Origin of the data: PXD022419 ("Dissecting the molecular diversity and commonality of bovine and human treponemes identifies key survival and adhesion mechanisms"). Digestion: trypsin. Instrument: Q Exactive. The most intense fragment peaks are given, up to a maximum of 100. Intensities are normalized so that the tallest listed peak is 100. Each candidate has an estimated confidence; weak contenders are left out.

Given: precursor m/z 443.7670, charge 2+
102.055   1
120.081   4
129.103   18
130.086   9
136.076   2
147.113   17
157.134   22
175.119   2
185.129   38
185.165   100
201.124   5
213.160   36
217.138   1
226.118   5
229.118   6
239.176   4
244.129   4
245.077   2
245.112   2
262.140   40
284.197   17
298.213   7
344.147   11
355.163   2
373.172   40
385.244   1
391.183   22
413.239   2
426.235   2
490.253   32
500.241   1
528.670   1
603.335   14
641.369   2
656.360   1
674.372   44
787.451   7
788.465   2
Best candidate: VLALVEDK
Certainty: 99%
Not ruled out: -
Modifications: none
Formula: C40H71N9O13
Calculated mass: 885.5171 Da
Intensity explained: 95%
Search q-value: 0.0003
Source protein: Ion-translocating oxidoreductase complex subunit B (rnfB, A0AA87NND4)
Measured neutral mass: 885.519 Da
Stretches of unproven order: none
Peaks accounted for:
- 147.11: y1+
- 262.14: y2+
- 391.18: y3+
- 490.25: y4+
- 603.34: y5+
- 674.37: y6+
- 787.45: y7+
- 213.16: b2+
- 284.20: b3+
- 129.10: y1-H2O+
- 130.09: y1-NH3+
- 244.13: y2-H2O+
- 245.11: y2-NH3+
- 373.17: y3-H2O+
- 656.36: y6-H2O+
- 185.17: a2+
- 157.13: LA-CO internal
- 185.13: LA internal
- 201.12: VE-CO internal
- 229.12: VE internal
- 245.08: ED internal
- 298.21: LAL internal
- 344.15: VED internal
- 413.24: ALVE internal
- 102.06: E immonium